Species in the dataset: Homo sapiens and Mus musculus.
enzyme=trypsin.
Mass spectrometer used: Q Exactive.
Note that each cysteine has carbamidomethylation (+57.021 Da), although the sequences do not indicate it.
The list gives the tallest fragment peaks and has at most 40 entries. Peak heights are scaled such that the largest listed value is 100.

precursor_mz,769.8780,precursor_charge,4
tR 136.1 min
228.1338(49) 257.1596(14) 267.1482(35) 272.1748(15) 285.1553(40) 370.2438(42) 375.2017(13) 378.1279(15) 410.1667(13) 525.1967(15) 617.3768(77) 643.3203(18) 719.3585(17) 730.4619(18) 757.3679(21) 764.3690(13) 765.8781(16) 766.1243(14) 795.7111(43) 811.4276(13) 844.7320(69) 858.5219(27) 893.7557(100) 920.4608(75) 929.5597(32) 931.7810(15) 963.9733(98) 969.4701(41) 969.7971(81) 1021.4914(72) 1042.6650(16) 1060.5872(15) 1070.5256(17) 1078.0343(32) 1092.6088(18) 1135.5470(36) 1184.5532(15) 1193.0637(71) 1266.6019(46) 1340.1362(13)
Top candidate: GIGGIFFDDLDSPSKEEVFRFVQSCAR
P(correct): 90%
Formula: C137H206N36O43S | Explained intensity: 72% | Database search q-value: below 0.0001 | Protein: Oxygen-dependent coproporphyrinogen-III oxidase, mitochondrial (CPOX, P36551) | Position in protein: 333-359 | Organism: Homo sapiens | Stretches of unproven order: G1-I2, P13-K15, E16-R27
Fragment matches: 228.1338: b(3); 257.1596: a(4); 267.1482: b(4)-H2O; 285.1553: b(4); 375.2017: internal FVQ; 378.1279: internal FDD; 525.1967: internal FFDD; 757.3679: y(19) 3+; 764.3690: y(12) 2+; 795.7111: y(20) 3+; 844.7320: y(21) 3+; 893.7557: y(22) 3+; 920.4608: y(15) 2+; 963.9733: y(16) 2+; 969.4701: y(25) 3+; 969.7971: y(25) 3+ M+1; 1021.4914: y(17) 2+; 1078.0343: y(18) 2+; 1135.5470: y(19) 2+; 1184.5532: y(20)-NH3 2+; 1193.0637: y(20) 2+; 1266.6019: y(21) 2+; 1340.1362: y(22) 2+
Apparently also in the isolation window: WIQGLQETNPTLAQIPVVFR (3+), giving 617.3768: y(5); 730.4619: y(6); 858.5219: y(7); 929.5597: y(8); 1070.5256: b(9)